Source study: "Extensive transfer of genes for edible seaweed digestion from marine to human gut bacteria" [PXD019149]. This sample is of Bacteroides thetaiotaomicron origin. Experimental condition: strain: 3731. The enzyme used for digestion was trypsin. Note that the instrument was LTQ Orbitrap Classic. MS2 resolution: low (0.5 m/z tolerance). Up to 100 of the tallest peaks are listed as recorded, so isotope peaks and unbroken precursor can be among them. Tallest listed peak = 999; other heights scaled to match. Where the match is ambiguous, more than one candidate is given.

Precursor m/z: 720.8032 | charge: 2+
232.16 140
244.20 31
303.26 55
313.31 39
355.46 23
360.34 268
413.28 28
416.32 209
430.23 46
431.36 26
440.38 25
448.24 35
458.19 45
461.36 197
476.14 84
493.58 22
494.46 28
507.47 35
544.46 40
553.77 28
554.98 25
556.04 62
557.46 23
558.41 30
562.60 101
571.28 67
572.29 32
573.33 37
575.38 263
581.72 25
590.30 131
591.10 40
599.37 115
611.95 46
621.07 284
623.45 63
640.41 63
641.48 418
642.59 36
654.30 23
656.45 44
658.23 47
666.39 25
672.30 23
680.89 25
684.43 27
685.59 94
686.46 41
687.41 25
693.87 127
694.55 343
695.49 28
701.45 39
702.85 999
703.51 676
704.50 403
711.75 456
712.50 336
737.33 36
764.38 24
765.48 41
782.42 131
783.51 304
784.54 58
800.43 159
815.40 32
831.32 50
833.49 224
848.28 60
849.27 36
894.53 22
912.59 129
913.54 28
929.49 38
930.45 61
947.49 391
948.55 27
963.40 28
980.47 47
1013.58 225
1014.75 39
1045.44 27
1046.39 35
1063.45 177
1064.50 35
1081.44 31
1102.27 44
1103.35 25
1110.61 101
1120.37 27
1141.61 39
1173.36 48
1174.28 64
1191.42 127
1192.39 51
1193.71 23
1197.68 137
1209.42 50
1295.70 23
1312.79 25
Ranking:
  ENSYNEENTGAGR: 0.99
Mods: none; Calculated monoisotopic mass: 1439.5913 Da; Share of listed intensity explained: 30%; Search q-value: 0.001; Order taken from the database: E1-N2, G10-A11, G12-R13
Peaks accounted for:
232.16: y2
360.34: y4
461.36: y5
575.38: y6
833.49: y8
947.49: y9
1110.61: y10
1197.68: y11
599.37: y11(2+)
244.20: b2
737.33: b6
980.47: b8
1081.44: b9
557.46: y6-H2O
558.41: y6-NH3
815.40: y8-H2O
929.49: y9-H2O
930.45: y9-NH3
313.31: b3-H2O
476.14: b4-H2O
590.30: b5-H2O
963.40: b8-NH3
1063.45: b9-H2O
711.75: prec-H2O(2+)
948.55: y9+i